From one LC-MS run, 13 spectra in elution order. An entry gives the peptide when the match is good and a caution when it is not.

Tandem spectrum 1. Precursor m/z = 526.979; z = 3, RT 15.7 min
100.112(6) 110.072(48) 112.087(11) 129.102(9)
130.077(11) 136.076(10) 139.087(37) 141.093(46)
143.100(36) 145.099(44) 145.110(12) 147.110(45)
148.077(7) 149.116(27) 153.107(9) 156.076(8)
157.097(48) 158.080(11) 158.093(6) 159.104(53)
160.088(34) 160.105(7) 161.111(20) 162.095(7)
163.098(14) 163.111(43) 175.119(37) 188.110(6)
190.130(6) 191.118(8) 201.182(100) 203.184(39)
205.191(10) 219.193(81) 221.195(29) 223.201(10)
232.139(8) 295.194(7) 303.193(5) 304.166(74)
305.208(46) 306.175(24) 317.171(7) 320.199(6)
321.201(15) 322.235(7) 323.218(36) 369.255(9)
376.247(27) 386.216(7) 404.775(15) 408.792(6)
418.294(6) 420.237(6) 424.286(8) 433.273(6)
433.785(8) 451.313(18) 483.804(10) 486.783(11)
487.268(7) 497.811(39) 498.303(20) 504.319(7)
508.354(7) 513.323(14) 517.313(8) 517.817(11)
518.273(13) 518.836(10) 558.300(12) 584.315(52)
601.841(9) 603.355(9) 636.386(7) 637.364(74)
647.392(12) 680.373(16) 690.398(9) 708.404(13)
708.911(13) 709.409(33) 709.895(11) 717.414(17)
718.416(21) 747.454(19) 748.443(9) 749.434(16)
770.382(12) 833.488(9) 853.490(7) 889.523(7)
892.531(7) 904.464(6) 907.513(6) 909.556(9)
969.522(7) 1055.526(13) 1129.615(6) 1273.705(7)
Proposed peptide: (itraq8)-AK(itraq8)GEPGGPTR via the M+1 peak (fair, 75%)
Fragment ions: 112.087 [imm. R-NH3], 158.093 [y1-NH3], 175.119 [y1], 376.247 [b1], 404.775 [b2++], 424.286 [b3-H2O++], 487.268 [y5], 497.811 [b4++], 584.315 [y6], 601.841 [y9++], 603.355 [b7++], 770.382 [y8]

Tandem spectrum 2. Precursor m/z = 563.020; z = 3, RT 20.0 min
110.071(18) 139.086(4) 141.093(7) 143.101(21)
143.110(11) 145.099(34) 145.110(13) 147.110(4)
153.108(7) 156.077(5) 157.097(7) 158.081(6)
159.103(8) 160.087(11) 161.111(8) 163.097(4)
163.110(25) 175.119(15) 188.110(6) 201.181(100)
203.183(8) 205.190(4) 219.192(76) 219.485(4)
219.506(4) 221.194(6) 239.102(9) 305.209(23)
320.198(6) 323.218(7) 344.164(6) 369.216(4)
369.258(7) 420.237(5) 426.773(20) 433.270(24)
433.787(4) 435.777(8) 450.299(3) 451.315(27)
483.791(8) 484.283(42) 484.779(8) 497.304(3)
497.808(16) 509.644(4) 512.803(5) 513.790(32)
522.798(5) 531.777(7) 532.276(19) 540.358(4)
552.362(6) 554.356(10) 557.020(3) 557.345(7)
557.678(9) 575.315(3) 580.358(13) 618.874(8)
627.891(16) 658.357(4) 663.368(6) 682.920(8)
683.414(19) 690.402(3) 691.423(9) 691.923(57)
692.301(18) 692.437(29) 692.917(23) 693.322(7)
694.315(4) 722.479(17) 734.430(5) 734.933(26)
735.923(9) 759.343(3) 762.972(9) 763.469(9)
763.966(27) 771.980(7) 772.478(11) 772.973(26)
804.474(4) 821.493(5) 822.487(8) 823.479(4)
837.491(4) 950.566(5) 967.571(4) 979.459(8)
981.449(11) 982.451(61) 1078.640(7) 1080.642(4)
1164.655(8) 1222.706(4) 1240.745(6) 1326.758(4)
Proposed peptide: (itraq8)-DK(itraq8)ALAEK(itraq8) (speculative, 30%)
Fragment ions: 305.209 [whole tag], 420.237 [b1], 426.773 [b2++], 451.315 [y1], 554.356 [b5++], 557.020 [parent-H2O+++], 557.345 [parent-NH3+++], 557.678 [parent-NH3+++ 13C], 580.358 [y2], 618.874 [b6++]

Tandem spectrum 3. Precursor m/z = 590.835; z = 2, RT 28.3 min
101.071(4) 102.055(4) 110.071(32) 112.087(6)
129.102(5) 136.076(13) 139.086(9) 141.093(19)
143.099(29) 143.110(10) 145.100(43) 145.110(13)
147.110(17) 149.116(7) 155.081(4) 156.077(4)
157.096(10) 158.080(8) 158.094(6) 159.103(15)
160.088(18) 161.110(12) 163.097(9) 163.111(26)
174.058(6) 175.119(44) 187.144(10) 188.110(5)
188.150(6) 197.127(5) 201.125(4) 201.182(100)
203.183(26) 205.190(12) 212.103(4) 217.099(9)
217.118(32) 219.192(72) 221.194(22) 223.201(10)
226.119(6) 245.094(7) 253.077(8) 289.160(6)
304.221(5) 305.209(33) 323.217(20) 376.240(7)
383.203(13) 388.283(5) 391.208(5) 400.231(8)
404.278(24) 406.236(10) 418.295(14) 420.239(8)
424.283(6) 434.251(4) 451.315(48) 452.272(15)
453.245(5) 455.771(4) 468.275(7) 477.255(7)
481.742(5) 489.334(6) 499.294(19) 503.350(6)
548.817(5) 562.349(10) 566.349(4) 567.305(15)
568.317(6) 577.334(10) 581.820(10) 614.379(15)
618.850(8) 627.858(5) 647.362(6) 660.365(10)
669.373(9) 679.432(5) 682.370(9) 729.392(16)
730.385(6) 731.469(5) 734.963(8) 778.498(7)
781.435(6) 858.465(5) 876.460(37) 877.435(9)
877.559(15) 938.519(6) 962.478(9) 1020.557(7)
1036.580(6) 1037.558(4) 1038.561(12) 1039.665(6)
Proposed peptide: no confident match

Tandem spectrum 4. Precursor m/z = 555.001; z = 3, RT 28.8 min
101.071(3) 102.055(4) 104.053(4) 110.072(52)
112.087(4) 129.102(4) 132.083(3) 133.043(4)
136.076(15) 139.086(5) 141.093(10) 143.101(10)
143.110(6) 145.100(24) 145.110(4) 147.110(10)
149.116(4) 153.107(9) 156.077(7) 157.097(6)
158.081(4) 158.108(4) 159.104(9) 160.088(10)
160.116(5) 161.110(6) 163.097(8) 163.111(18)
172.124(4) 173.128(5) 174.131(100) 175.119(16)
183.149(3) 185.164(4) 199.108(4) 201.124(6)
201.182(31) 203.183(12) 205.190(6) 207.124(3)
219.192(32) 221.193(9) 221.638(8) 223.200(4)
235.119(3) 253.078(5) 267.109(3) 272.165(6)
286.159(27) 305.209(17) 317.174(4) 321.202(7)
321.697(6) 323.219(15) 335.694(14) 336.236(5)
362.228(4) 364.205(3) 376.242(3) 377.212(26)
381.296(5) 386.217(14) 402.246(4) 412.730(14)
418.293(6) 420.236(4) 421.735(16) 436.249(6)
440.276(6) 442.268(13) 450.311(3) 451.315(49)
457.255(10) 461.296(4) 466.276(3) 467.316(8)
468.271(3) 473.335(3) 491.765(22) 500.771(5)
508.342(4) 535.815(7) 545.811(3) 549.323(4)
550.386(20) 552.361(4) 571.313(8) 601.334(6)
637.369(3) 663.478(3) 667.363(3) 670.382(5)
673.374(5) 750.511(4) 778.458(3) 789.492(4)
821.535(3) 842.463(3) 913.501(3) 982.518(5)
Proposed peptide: (itraq8)-HEVTAASLVK(itraq8) (firm, 99%)
Monoisotopic mass: 1661.9926 Da | Backbone bonds with an ion: 9 of 9 | Protein's organism: Penaeus vannamei | Order taken from the database: none
Fragment ions: 102.055 [imm. E], 110.072 [imm. H], 221.638 [b1++], 286.159 [b2++], 305.209 [whole tag], 335.694 [b3++], 377.212 [b4-H2O++], 386.217 [b4++], 412.730 [b5-H2O++], 421.735 [b5++], 442.268 [b1], 451.315 [y1], 457.255 [b6++], 491.765 [b7-H2O++], 500.771 [b7++], 549.323 [parent-NH3+++], 550.386 [y2], 571.313 [b2], 663.478 [y3], 670.382 [b3], 750.511 [y4], 821.535 [y5], 842.463 [b5], 913.501 [b6], 982.518 [b7-H2O]

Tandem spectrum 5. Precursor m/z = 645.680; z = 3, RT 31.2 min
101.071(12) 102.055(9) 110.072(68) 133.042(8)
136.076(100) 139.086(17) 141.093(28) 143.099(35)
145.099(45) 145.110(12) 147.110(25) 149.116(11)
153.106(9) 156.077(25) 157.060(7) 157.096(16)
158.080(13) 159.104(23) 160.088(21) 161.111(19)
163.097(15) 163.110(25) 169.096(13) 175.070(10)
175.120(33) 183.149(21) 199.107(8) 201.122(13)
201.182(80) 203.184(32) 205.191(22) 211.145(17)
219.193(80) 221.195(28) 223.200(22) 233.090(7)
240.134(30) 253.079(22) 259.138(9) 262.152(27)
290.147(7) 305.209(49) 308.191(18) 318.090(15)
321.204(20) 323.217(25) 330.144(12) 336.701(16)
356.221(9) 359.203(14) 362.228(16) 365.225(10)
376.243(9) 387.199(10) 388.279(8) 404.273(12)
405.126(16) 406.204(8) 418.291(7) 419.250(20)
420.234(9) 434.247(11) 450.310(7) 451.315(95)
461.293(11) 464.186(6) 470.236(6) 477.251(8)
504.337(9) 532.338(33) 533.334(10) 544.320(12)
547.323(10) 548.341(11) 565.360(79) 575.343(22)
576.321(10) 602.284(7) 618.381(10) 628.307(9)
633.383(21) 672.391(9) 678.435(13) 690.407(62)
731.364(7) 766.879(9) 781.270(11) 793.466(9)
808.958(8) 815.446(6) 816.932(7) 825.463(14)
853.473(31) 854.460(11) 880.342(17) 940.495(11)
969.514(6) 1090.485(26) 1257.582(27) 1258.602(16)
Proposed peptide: (itraq8)-GGLTGYSSDDINK(itraq8) (firm, 99%)
Monoisotopic mass: 1934.0206 Da | Backbone bonds with an ion: 11 of 12 | Protein's organism: Penaeus vannamei | Order taken from the database: S8-D9
Fragment ions: 136.076 [imm. Y], 305.209 [whole tag], 318.090 [internal-SDD], 362.228 [b1], 419.250 [b2], 451.315 [y1], 504.337 [a3], 532.338 [b3], 548.341 [y2-NH3], 565.360 [y2], 633.383 [b4], 672.391 [b5-H2O], 678.435 [y3], 690.407 [b5], 793.466 [y4], 853.473 [b6], 940.495 [b7], 1257.582 [b10]

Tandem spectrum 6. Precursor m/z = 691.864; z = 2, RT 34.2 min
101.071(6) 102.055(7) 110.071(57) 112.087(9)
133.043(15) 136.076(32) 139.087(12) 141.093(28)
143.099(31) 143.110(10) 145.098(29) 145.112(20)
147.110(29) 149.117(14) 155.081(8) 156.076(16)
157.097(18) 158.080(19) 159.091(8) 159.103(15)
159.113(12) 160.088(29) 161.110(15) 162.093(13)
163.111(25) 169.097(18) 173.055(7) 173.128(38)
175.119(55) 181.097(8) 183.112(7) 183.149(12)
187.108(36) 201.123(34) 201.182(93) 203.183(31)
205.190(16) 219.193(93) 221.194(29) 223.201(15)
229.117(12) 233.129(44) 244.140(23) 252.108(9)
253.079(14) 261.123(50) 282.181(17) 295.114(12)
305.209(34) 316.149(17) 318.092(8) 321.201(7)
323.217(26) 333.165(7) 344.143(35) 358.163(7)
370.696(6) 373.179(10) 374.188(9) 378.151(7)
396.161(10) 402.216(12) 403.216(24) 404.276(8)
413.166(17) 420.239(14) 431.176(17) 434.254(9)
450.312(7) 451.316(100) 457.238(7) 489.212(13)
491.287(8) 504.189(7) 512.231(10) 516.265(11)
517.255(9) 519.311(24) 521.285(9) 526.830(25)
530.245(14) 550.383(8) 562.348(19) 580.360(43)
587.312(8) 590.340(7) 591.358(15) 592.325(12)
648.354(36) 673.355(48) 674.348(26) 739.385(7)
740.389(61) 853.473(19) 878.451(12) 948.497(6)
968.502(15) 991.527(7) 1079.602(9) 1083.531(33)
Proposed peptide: VSIDDLC(cam)EK(itraq8) (firm, 99%)
Monoisotopic mass: 1381.7066 Da | Backbone bonds with an ion: 7 of 8 | Protein's organism: Penaeus vannamei | Order taken from the database: V1-S2
Fragment ions: 102.055 [imm. E], 133.043 [imm. C(cam)], 159.113 [a2], 169.097 [b2-H2O], 187.108 [b2], 282.181 [b3-H2O], 451.316 [y1], 512.231 [b5-H2O], 530.245 [b5], 562.348 [y2-H2O], 580.360 [y2], 740.389 [y3], 853.473 [y4], 968.502 [y5], 1083.531 [y6]

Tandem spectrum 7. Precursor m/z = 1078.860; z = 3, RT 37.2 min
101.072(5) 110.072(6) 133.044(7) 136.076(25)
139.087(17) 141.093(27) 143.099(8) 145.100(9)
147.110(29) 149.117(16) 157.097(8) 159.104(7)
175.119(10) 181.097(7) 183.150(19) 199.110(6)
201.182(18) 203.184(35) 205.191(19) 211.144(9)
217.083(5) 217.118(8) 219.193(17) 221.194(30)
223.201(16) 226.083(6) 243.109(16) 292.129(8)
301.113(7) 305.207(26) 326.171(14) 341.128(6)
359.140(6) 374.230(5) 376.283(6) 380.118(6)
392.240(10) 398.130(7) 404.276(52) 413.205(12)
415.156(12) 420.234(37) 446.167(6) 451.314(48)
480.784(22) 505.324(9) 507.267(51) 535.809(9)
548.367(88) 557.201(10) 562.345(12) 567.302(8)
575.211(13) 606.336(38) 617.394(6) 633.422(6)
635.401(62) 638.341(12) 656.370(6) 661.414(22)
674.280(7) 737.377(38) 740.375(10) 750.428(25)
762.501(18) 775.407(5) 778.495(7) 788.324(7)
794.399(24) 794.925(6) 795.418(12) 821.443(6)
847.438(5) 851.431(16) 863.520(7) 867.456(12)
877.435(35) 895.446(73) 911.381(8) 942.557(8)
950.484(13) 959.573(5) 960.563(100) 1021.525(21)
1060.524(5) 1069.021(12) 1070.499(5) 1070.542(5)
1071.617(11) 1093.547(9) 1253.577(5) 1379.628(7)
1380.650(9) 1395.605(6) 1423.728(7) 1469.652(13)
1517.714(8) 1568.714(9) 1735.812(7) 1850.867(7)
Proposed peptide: (itraq8)-SDVMGTPTC(cam)SEVNQGDYQPLDSPK(itraq8) via the M+1 peak (good, 95%)
Monoisotopic mass: 3232.5478 Da | Backbone bonds with an ion: 17 of 23 | Protein's organism: Penaeus vannamei | Order taken from the database: P7-T8, S10-E11, N13-Q14, G15-Q18
Fragment ions: 101.072 [imm. Q], 133.044 [imm. C(cam)], 136.076 [imm. Y], 183.150 [internal-PL-CO], 211.144 [internal-PL], 217.083 [internal-SE], 243.109 [internal-NQ], 292.129 [internal-YQ], 301.113 [internal-QGD], 326.171 [internal-PLD], 392.240 [b1], 415.156 [internal-NQGD], 446.167 [internal-PTC(cam)S], 451.314 [y1], 480.784 [y6++], 507.267 [b2], 535.809 [y7-H2O++], 548.367 [y2], 575.211 [internal-PTC(cam)SE], 606.336 [b3], 617.394 [y3-H2O], 635.401 [y3], 674.280 [internal-PTC(cam)SEV], 737.377 [b4], 750.428 [y4], 794.399 [b5], 863.520 [y5], 867.456 [a6], 877.435 [b6-H2O], 895.446 [b6], 942.557 [y6-H2O], 960.563 [y6], 1093.547 [b8], 1253.577 [b9], 1423.728 [y10], 1469.652 [b11], 1568.714 [b12]

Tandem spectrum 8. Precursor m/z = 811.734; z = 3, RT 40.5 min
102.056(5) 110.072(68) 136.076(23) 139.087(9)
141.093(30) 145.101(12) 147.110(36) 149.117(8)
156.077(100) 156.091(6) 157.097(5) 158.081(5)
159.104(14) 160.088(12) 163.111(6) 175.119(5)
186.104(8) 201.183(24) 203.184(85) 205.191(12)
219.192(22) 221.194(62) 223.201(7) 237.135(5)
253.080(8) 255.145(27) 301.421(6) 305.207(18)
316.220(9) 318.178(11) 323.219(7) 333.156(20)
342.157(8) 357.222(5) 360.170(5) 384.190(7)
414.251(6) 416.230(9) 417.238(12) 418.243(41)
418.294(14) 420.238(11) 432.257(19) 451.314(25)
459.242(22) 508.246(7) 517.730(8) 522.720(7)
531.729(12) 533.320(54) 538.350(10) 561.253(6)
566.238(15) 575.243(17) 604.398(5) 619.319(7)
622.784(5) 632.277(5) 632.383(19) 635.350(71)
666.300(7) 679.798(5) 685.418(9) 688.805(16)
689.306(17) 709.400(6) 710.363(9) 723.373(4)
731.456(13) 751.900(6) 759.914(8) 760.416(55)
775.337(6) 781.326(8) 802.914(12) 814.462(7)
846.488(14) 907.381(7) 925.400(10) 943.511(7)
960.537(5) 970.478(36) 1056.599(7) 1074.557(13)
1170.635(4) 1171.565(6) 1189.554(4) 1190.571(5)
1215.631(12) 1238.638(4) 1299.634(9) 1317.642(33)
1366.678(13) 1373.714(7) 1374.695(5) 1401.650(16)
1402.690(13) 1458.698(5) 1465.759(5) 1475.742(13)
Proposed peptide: (itraq8)-MDDDGSHSLNLEEFSK(itraq8) via the M+1 peak (firm, 99%)
Monoisotopic mass: 2431.1787 Da | Backbone bonds with an ion: 12 of 15 | Protein's organism: Penaeus vannamei | Order taken from the database: M1-D3, G5-S6
Fragment ions: 102.056 [imm. E], 110.072 [imm. H], 451.314 [y1], 522.720 [b7-H2O++], 531.729 [b7++], 538.350 [y2], 566.238 [b8-H2O++], 575.243 [b8++], 622.784 [b9-H2O++], 666.300 [b3], 679.798 [b10-H2O++], 685.418 [y3], 688.805 [b10++], 689.306 [b10++ 13C], 781.326 [b4], 814.462 [y4], 907.381 [b6-H2O], 925.400 [b6], 943.511 [y5], 1056.599 [y6], 1170.635 [y7]

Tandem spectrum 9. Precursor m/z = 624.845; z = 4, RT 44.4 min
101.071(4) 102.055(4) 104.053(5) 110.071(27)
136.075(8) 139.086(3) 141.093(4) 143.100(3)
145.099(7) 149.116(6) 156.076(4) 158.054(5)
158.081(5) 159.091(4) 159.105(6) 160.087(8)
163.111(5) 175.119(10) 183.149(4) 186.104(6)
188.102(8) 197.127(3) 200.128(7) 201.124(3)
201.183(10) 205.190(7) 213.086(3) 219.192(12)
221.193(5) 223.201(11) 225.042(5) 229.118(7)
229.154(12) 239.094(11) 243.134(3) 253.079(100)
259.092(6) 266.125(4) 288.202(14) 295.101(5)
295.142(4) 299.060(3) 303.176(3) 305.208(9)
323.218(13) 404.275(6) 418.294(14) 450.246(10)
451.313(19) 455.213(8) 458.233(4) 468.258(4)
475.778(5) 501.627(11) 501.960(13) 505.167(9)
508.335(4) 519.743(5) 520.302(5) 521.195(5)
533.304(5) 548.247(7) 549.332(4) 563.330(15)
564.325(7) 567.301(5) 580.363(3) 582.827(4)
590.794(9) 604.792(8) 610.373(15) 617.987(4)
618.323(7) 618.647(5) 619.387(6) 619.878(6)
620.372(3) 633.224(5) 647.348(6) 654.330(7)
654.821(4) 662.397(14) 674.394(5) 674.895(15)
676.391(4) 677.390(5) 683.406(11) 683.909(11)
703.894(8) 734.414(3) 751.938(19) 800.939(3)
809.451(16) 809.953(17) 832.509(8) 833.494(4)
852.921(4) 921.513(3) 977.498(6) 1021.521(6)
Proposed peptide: (itraq8)-LMQGDQILEVN(deam)DK(itraq8)DLR (good, 90%)
Monoisotopic mass: 2495.3515 Da | Backbone bonds with an ion: 12 of 15 | Protein's organism: Penaeus vannamei | Order taken from the database: D5-Q6, D12-D14
Fragment ions: 101.071 [imm. Q], 102.055 [imm. E], 104.053 [imm. M], 175.119 [y1], 288.202 [y2], 418.294 [b1], 475.778 [y5++], 533.304 [y6++], 549.332 [b2], 582.827 [y7++], 647.348 [y8++], 677.390 [b3], 703.894 [y9++], 734.414 [b4], 977.498 [b6]

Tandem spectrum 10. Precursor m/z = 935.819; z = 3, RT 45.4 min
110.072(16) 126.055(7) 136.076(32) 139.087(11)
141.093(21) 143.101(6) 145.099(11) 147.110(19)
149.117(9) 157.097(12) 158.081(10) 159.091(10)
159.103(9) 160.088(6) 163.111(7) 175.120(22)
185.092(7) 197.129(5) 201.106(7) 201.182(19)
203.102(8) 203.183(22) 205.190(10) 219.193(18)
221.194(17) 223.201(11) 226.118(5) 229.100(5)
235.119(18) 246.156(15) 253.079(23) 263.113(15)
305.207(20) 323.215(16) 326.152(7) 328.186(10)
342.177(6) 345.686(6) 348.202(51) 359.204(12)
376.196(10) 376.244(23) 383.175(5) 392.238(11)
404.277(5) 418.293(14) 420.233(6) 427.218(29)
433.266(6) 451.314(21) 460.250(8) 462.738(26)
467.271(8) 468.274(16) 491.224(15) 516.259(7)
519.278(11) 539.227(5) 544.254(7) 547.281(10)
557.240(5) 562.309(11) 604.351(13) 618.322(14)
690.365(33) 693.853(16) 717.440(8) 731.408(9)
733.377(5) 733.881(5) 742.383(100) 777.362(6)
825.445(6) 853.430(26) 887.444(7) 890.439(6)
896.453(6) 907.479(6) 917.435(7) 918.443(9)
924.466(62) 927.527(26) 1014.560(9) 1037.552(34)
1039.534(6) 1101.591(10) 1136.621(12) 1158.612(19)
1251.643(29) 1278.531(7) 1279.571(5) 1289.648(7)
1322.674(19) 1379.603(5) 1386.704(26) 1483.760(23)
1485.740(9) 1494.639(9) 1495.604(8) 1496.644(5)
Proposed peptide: (itraq8)-AGEQYALVDAPPMGSSPVLASTPSR (firm, 99%)
Monoisotopic mass: 2804.4321 Da | Backbone bonds with an ion: 22 of 24 | Protein's organism: Penaeus vannamei | Order taken from the database: P17-V18, P23-S24
Fragment ions: 136.076 [imm. Y], 157.097 [internal-SP-CO], 175.120 [y1], 185.092 [internal-SP], 197.129 [internal-PV], 201.106 [internal-PM-CO], 229.100 [internal-PM], 326.152 [internal-PPM], 328.186 [internal-LVD], 342.177 [y3-NH3], 359.204 [y3], 376.244 [b1], 383.175 [internal-PPMG], 433.266 [b2], 460.250 [y4], 547.281 [y5], 557.240 [internal-PPMGSS], 562.309 [b3], 618.322 [y6], 690.365 [b4], 693.853 [y14++], 731.408 [y7], 733.377 [y15-H2O++], 733.881 [y15-NH3++], 742.383 [y15++], 853.430 [b5], 924.466 [b6], 927.527 [y9], 1014.560 [y10], 1037.552 [b7], 1101.591 [y11], 1136.621 [b8], 1158.612 [y12], 1251.643 [b9], 1289.648 [y13], 1322.674 [b10], 1386.704 [y14], 1483.760 [y15]

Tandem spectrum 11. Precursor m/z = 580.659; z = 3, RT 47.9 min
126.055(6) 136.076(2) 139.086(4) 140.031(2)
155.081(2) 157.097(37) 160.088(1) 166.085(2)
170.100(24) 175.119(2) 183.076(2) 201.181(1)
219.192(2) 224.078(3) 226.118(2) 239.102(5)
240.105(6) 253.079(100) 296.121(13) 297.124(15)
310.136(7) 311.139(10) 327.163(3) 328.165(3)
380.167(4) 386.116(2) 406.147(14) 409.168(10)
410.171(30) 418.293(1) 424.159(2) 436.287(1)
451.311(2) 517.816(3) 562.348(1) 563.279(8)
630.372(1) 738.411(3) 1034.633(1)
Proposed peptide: (itraq8)-LRPLSYPQTDVF (good, 85%)
Monoisotopic mass: 1738.9561 Da | Backbone bonds with an ion: 6 of 11 | Order taken from the database: R2-S5, P7-Q8, T9-D10
Fragment ions: 136.076 [imm. Y], 166.085 [y1], 418.293 [b1], 436.287 [b5++], 517.816 [b6++], 630.372 [b8++], 738.411 [b10++], 1034.633 [b6]

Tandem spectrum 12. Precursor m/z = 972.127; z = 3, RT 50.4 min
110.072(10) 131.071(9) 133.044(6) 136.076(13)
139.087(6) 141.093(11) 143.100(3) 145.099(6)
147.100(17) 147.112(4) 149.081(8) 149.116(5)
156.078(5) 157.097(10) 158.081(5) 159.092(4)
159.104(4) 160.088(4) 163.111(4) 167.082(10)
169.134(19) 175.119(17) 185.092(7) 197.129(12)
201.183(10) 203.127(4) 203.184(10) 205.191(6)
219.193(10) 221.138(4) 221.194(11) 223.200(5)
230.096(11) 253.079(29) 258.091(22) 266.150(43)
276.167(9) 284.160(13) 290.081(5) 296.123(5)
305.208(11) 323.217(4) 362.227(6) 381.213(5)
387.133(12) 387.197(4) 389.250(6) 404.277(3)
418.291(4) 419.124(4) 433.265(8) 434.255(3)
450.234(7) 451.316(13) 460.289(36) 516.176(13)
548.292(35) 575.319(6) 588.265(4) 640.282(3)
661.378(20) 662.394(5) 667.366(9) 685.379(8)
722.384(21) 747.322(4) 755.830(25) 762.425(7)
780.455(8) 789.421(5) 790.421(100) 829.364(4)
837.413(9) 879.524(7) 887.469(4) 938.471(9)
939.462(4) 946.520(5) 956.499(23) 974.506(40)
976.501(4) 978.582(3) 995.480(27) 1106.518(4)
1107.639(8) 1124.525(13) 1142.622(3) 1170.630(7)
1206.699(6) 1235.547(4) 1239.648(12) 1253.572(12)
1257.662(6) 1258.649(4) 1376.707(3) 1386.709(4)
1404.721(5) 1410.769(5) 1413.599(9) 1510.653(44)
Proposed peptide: (itraq8)-GADLEPSPVSFPC(cam)EEGTDFDALTR (firm, 99%)
Monoisotopic mass: 2913.3645 Da | Backbone bonds with an ion: 21 of 23 | Protein's organism: Penaeus vannamei | Order taken from the database: G1-A2, P8-V9
Fragment ions: 133.044 [imm. C(cam)], 157.097 [internal-PS-CO], 167.082 [internal-PS-H2O], 169.134 [internal-PV-CO], 175.119 [y1], 185.092 [internal-PS], 197.129 [internal-PV], 230.096 [internal-PC(cam)-CO], 258.091 [internal-PC(cam)], 266.150 [internal-SPV-H2O], 276.167 [y2], 284.160 [internal-SPV], 290.081 [internal-C(cam)E], 381.213 [internal-PSPV], 387.133 [internal-PC(cam)E], 389.250 [y3], 419.124 [internal-C(cam)EE], 433.265 [b2], 460.289 [y4], 516.176 [internal-PC(cam)EE], 548.292 [b3], 575.319 [y5], 661.378 [b4], 722.384 [y6], 747.322 [y13-NH3++], 755.830 [y13++], 762.425 [a5], 790.421 [b5], 829.364 [y14++], 837.413 [y7], 887.469 [b6], 938.471 [y8], 946.520 [a7], 956.499 [b7-H2O], 974.506 [b7], 995.480 [y9], 1106.518 [y10-H2O], 1124.525 [y10], 1170.630 [b9], 1235.547 [y11-H2O], 1239.648 [b10-H2O], 1253.572 [y11], 1257.662 [b10], 1386.709 [b11-H2O], 1404.721 [b11], 1413.599 [y12], 1510.653 [y13]

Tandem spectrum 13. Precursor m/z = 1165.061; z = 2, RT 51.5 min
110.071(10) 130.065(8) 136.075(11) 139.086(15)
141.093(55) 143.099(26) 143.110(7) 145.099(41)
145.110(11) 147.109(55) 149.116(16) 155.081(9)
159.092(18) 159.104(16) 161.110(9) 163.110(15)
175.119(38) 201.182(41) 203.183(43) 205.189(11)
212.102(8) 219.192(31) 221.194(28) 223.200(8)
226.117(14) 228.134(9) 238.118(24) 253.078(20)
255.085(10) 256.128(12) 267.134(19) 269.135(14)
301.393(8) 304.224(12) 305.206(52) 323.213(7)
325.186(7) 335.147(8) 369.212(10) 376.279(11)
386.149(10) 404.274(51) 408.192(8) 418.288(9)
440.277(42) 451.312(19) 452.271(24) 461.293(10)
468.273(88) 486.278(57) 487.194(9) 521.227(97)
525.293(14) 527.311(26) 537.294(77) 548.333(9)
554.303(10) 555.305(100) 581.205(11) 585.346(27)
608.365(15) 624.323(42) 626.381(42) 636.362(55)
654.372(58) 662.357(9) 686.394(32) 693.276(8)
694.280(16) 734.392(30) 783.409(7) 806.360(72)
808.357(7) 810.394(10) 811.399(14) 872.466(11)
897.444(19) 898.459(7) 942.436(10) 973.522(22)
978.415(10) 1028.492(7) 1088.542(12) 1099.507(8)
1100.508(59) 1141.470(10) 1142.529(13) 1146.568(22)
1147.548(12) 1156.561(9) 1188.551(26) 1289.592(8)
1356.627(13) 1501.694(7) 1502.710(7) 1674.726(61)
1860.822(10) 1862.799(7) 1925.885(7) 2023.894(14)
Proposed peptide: (itraq8)-YSVPQC(cam)TPLGDLGDWC(cam)R via the M+1 peak (firm, 99%)
Monoisotopic mass: 2327.0981 Da | Backbone bonds with an ion: 11 of 16 | Order taken from the database: P4-C6, P8-L9, G10-D11, G13-D14
Fragment ions: 136.075 [imm. Y], 159.092 [imm. W], 175.119 [y1], 325.186 [internal-VPQ], 335.147 [y2], 369.212 [internal-TPLG], 386.149 [internal-PQC(cam)], 440.277 [a1], 468.273 [b1], 487.194 [internal-PQC(cam)T], 521.227 [y3], 527.311 [a2], 537.294 [b2-H2O], 555.305 [b2], 626.381 [a3], 636.362 [b3-H2O], 654.372 [b3], 693.276 [y5], 694.280 [y5 13C], 806.360 [y6], 978.415 [y8], 1188.551 [y10], 1289.592 [y11], 1674.726 [y14], 1860.822 [y16]

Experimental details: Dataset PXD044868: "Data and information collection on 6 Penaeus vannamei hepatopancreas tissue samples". Sampled organism(s): Penaeus vannamei. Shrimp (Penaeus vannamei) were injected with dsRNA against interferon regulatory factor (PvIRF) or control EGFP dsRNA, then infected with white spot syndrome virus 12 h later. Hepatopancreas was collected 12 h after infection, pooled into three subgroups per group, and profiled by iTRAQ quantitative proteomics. Recorded for this sample: material: hepatopancreas; treatment: white spot syndrome virus infection; time: 12 h post infection. The protease used was trypsin. Run on Q Exactive HF.